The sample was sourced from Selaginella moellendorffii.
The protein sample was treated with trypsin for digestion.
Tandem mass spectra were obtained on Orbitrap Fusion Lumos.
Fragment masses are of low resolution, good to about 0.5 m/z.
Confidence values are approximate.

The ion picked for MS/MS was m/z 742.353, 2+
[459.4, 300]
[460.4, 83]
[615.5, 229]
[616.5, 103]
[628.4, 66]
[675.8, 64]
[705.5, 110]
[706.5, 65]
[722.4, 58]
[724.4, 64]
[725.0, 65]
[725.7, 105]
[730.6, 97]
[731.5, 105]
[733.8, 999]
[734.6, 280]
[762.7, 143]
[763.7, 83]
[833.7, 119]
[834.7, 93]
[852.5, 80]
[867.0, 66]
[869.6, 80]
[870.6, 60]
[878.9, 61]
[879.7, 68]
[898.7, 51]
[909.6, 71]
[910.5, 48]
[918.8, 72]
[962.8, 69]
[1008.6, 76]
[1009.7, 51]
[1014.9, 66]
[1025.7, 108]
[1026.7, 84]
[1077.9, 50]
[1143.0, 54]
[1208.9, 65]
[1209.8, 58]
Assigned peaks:
ion	m/z
y4	459.4
y6 +GV	615.5
y7 +F	762.7
y8 +A	833.7
y9 +E	962.8
y10 +D	1077.9
y11 +M	1208.9
b6	722.4
b7 +F	869.6
b9 +GV	1025.7
b6-NH3	705.5
b7-NH3	852.5
b8-NH3	909.6
b9-NH3	1008.6
precursor-H2O²⁺	733.8
y4 isotope	460.4
y6 isotope	616.5
b6-NH3 isotope	706.5
y7 isotope	763.7
b8-NH3 isotope	910.5
b9-NH3 isotope	1009.7
b9 isotope	1026.7
y11 isotope	1209.8
Top candidate: QFMDEAFGVGQVR
P(correct): 99%
Molecular formula: C65H98N18O20S
Bonds covered: 7 of 12
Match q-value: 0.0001
Protein: non-specific serine/threonine protein kinase (SELMODRAFT_103506, D8RWQ7)
Residues: 64-76
Order taken from the database: Q1-F2, G8-V9, G10-R13